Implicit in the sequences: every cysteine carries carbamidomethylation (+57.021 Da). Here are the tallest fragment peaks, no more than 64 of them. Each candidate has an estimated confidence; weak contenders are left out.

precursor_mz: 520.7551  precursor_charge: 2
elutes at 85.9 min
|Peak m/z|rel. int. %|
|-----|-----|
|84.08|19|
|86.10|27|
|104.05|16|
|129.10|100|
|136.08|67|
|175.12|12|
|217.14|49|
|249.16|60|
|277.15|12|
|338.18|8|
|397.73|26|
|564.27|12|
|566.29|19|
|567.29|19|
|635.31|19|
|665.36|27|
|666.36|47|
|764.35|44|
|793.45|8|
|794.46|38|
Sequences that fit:
1. YLEAPEYR 0.99
Modified residues: none
Formula: C48H69N11O15
Theoretical neutral mass: 1039.4975 Da
Precursor error: -1.7 ppm
Cleavages seen: 5 of 7
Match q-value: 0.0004
From protein: Tetratricopeptide repeat protein (PP_1787, Q88LY9)
Observed mass: 1039.496 Da
Stretches of unproven order: Y1-L2, P5-E6
Annotated peaks:
136.08  imm Y
249.16  a2
764.35  y6
86.10  imm L/I
635.31  y5
277.15  b2
175.12  y1
564.27  y4
338.18  y2

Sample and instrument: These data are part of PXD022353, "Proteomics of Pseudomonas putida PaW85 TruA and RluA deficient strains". Organism(s): Pseudomonas putida KT2440. Sample conditions: strain: PaW85 (KT2440 isogenic); material: whole cells; genotype: rluA deletion; medium: M9 glucose + casamino acids; time: mid-log phase. The peptides result from digestion with trypsin. Spectra were acquired on LTQ Orbitrap XL.